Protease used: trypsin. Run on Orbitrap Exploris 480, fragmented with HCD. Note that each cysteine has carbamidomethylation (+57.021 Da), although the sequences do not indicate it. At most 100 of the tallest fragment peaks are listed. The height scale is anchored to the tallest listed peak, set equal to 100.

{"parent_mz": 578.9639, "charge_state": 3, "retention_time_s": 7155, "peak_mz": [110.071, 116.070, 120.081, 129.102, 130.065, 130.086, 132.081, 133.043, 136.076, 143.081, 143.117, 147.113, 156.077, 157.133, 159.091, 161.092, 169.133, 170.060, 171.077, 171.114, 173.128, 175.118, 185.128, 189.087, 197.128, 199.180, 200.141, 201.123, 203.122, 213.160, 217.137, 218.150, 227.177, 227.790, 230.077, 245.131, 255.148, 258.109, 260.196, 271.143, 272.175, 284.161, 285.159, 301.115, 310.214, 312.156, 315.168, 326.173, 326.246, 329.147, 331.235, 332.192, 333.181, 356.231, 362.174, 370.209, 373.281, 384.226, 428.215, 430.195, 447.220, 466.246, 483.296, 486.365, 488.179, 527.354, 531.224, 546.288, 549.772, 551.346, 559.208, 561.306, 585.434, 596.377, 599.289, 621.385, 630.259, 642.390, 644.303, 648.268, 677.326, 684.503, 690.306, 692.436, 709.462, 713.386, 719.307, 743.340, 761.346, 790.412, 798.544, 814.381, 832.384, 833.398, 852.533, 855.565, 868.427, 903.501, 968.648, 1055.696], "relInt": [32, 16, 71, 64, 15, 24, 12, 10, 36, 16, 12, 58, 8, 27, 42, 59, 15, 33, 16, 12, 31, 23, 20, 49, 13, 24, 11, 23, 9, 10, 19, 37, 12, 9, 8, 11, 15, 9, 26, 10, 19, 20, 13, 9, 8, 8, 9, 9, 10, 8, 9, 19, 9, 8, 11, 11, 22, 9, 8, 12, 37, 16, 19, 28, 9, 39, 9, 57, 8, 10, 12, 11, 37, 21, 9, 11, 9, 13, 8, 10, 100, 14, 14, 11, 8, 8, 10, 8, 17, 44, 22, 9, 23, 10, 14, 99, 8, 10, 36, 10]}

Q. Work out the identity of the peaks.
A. 677.326: y6 | 120.081: F immonium | 129.102: y1-H2O | 147.113: y1 | 546.288: y5 | 790.412: y7 | 447.220: y4 | 218.150: y2 | 157.133: a2 | 130.086: y1-NH3 | 201.123: y2-NH3 | 832.384: b9 | 185.128: b2 | 332.192: y3 | 761.346: b8 | 690.306: b7 | 430.195: y4-NH3 | 200.141: y2-H2O | 903.501: y8 | 315.168: y3-NH3 | 258.109: int(AEG) | 301.115: int(DNA) | 743.340: b8-H2O | 329.147: int(VDN)

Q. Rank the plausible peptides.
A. IAEGFGDAALIMVDNAK - high, 99%
Probably co-isolated: TSLGNVVLLLK/2 at m/z 578.87, with 189.087: b2 | 260.196: y2 | 373.281: y3 | 486.365: y4 | 585.434: y5 | 684.503: y6 | 798.544: y7 | 855.565: y8 | 968.648: y9